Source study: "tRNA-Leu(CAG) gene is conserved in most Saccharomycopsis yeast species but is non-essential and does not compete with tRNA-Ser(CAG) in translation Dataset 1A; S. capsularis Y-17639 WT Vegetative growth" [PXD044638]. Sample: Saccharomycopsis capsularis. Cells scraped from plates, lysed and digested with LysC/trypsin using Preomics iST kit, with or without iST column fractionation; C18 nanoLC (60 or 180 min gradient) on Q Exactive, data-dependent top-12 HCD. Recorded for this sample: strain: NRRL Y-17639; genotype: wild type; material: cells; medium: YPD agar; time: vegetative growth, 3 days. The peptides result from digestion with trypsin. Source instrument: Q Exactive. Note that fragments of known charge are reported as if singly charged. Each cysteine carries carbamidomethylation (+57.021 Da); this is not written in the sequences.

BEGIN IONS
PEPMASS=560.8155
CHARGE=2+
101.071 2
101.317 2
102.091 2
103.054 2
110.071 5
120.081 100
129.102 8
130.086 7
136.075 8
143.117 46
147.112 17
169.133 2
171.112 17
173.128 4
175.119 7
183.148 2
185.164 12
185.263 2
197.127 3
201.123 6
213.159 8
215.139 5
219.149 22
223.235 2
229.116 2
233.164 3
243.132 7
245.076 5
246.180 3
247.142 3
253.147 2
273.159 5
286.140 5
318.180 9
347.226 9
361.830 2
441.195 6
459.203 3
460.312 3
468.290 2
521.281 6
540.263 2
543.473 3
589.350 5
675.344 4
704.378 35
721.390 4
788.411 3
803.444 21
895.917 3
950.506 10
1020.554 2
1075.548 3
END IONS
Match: GLFVDEITVK
Conf.: 99%
Modified residues: none; Elemental formula: C52H85N11O16; Theoretical neutral mass: 1119.6176 Da; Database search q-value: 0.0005; Protein match: Ribosome assembly protein 1 (DASC09_057420, A0AAV5QU12); Location: 1060-1069; Order taken from the database: G1-L2
What each peak is:
- imm(F), 120.08
- y1-H2O, 129.10
- y1-NH3, 130.09
- a2, 143.12
- y1, 147.11
- b2, 171.11
- int(TV-CO), 173.13
- int(IT-H2O), 197.13
- int(TV), 201.12
- int(IT), 215.14
- int(FV-CO), 219.15
- int(EI), 243.13
- int(DE), 245.08
- y2, 246.18
- int(FV), 247.14
- b3, 318.18
- y3, 347.23
- int(DEIT), 459.20
- y4, 460.31
- y5, 589.35
- y6, 704.38
- y7, 803.44
- y8, 950.51